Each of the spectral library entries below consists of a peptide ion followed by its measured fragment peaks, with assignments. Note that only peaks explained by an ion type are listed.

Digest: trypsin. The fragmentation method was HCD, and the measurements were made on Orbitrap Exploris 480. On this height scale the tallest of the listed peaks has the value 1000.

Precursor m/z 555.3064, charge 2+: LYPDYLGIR
"833.4562","1000" [y7]
"736.4042","368" [y6]
"621.3736","448" [y5]
"458.3099","101" [y4]
"417.2328","553" [y7^2+]
"376.1523","79" [internal YPD]
"345.2258","88" [y3]
"277.1556","91" [b2]
"249.1612","522" [a2]
"175.1205","181" [y1]
"136.0763","653" [Y immonium]
Estimated probability: 99%

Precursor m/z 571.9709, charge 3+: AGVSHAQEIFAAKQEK
"1063.5867","69" [y9]
"1040.5234","88" [b10]
"934.5298","78" [y8]
"893.4512","402" [b9]
"821.9315","130" [y15^2+]
"821.4559","813" [y7]
"793.4124","56" [y14^2+]
"780.3672","1000" [b8]
"762.3562","62" [b8-H2O]
"752.3698","75" [a8]
"743.8883","227" [y13^2+]
"700.3738","149" [y12^2+]
"674.3861","702" [y6]
"651.3225","199" [b7]
"631.8451","87" [y11^2+]
"603.3483","468" [y5]
"566.3001","58" [parent-NH3^3+]
"548.6267","87" [y15^3+ isotope]
"548.2911","77" [y15^3+]
"532.3086","196" [y4]
"529.6210","79" [y14^3+ isotope]
"529.2832","72" [y14^3+]
"523.2672","102" [b6]
"496.2615","156" [y13^3+]
"467.7727","59" [y8^2+]
"452.2249","81" [b5]
"411.2331","207" [y7^2+]
"404.2177","126" [y3]
"390.6880","211" [b8^2+]
"387.1914","76" [y3-NH3]
"386.2043","98" [y3-H2O]
"337.6970","102" [y6^2+]
"258.1094","105" [internal QE]
"228.1355","75" [b3]
"225.0991","71" [internal SH]
"200.1401","60" [a3]
"147.1131","121" [y1]
"130.0869","81" [y1-NH3]
"129.1030","347" [y1-H2O]
"129.0666","84" [b2]
"120.0813","600" [F immonium]
"110.0716","148" [H immonium]
"102.0556","64" [E immonium]
"101.0717","59" [a2]
Estimated probability: 99%